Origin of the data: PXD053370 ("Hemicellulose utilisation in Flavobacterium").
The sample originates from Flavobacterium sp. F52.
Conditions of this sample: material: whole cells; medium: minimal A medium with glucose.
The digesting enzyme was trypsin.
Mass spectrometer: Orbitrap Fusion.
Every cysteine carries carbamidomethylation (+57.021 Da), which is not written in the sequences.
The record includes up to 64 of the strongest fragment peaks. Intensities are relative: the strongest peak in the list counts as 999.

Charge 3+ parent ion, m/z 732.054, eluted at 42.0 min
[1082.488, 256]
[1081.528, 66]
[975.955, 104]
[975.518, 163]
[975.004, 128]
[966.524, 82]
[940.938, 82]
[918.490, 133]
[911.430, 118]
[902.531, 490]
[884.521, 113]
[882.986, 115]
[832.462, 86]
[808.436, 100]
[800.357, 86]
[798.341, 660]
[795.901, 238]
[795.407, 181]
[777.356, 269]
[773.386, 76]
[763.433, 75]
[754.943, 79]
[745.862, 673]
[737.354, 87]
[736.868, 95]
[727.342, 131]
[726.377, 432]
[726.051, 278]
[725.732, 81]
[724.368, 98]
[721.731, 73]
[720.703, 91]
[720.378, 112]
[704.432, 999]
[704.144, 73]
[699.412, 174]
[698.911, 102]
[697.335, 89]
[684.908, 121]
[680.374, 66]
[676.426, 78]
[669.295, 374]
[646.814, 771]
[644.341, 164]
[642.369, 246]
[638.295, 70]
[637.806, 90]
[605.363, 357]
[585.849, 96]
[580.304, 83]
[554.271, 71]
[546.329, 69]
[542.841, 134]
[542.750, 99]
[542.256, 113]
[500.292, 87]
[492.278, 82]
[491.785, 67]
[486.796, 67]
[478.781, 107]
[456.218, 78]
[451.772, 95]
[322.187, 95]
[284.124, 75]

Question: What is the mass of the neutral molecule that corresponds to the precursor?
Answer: A neutral mass of 2193.140 Da follows from (m/z − 1.00728) × 3.

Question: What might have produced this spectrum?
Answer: SKLYIVPTPIGNLEDMTFR 0.99

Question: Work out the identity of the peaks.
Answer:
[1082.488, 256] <y9>
[1081.528, 66] <?>
[975.955, 104] <?>
[975.518, 163] <?>
[975.004, 128] <?>
[966.524, 82] <?>
[940.938, 82] <?>
[918.490, 133] <?>
[911.430, 118] <y7>
[902.531, 490] <b8>
[884.521, 113] <b8-H2O>
[882.986, 115] <?>
[832.462, 86] <?>
[808.436, 100] <?>
[800.357, 86] <?>
[798.341, 660] <y6>
[795.901, 238] <?>
[795.407, 181] <y14++>
[777.356, 269] <?>
[773.386, 76] <?>
[763.433, 75] <b14++>
[754.943, 79] <?>
[745.862, 673] <y13++>
[737.354, 87] <y13-NH3++>
[736.868, 95] <y13-H2O++>
[727.342, 131] <?>
[726.377, 432] <precursor-NH3+++>
[726.051, 278] <precursor-H2O+++>
[725.732, 81] <?>
[724.368, 98] <?>
[721.731, 73] <?>
[720.703, 91] <?>
[720.378, 112] <?>
[704.432, 999] <b6>
[704.144, 73] <?>
[699.412, 174] <?>
[698.911, 102] <b13++>
[697.335, 89] <y12++>
[684.908, 121] <?>
[680.374, 66] <?>
[676.426, 78] <?>
[669.295, 374] <y5>
[646.814, 771] <y11++>
[644.341, 164] <?>
[642.369, 246] <b12++>
[638.295, 70] <y11-NH3++>
[637.806, 90] <y11-H2O++>
[605.363, 357] <b5>
[585.849, 96] <?>
[580.304, 83] <PTPIGN internal>
[554.271, 71] <y4>
[546.329, 69] <?>
[542.841, 134] <?>
[542.750, 99] <?>
[542.256, 113] <?>
[500.292, 87] <b9++>
[492.278, 82] <b4>
[491.785, 67] <b9-NH3++>
[486.796, 67] <?>
[478.781, 107] <?>
[456.218, 78] <y7++>
[451.772, 95] <b8++>
[322.187, 95] <y2>
[284.124, 75] <?>

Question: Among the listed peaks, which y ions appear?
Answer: y2, y4, y5, y6, y7, y9, y11, y12, y13 and y14.